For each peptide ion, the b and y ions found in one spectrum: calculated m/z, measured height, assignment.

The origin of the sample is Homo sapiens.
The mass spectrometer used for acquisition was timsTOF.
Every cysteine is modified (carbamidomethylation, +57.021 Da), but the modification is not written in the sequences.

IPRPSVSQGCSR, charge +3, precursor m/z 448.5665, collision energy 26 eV
422.18 = 200 y3
479.20 = 480 y4
551.33 = 185 b5
567.28 = 283 y10++
607.26 = 298 y5
615.80 = 999 y11++
650.40 = 211 b6
694.29 = 330 y6
737.43 = 196 b7
793.36 = 225 y7
977.45 = 196 y9

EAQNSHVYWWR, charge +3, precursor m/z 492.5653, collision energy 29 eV
361.20 = 440 y2
473.74 = 899 y6++
517.25 = 769 y7++
547.28 = 859 y3
574.28 = 839 y8++
667.28 = 659 b6
710.34 = 969 y4
809.41 = 190 y5
1033.50 = 599 y7
1147.54 = 999 y8

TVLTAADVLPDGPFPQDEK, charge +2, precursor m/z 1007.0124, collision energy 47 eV
201.12 = 632 b2
391.18 = 440 y3
415.26 = 871 b4
486.29 = 522 b5
557.33 = 532 b6
616.29 = 935 y5
672.36 = 715 b7
771.42 = 550 b8
860.41 = 495 y7
884.51 = 999 b9
917.44 = 623 y8
1032.46 = 211 y9
1129.52 = 935 y10
1242.60 = 513 y11
1341.67 = 266 y12
1527.73 = 312 y14

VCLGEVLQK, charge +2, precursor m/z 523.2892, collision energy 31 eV
260.11 = 215 b2
275.17 = 188 y2
373.19 = 315 b3
388.26 = 174 y3
430.21 = 258 b4
487.32 = 188 y4
559.25 = 309 b5
616.37 = 111 y5
658.32 = 117 b6
673.39 = 999 y6
786.47 = 469 y7
946.50 = 144 y8

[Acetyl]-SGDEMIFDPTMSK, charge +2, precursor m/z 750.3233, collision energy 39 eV
234.14 = 194 y2
302.10 = 722 b3
365.19 = 316 y3
431.14 = 869 b4
466.23 = 312 y4
562.18 = 478 b5
563.29 = 628 y5
675.27 = 375 b6
678.31 = 308 y6
825.38 = 999 y7
938.47 = 754 y8
1069.51 = 233 y9
1198.55 = 83 y10

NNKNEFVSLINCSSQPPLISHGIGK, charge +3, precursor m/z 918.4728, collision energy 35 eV
509.81 = 999 y10++
511.30 = 88 y5
598.33 = 535 y6
717.35 = 464 b12++
760.86 = 500 b13++
804.38 = 666 b14++
846.41 = 79 b7
854.45 = 561 y16++
868.41 = 692 b15++
921.55 = 614 y9
1018.60 = 473 y10
1077.57 = 675 y20++
1078.54 = 403 b19++
1199.12 = 850 y22++
1233.69 = 315 y12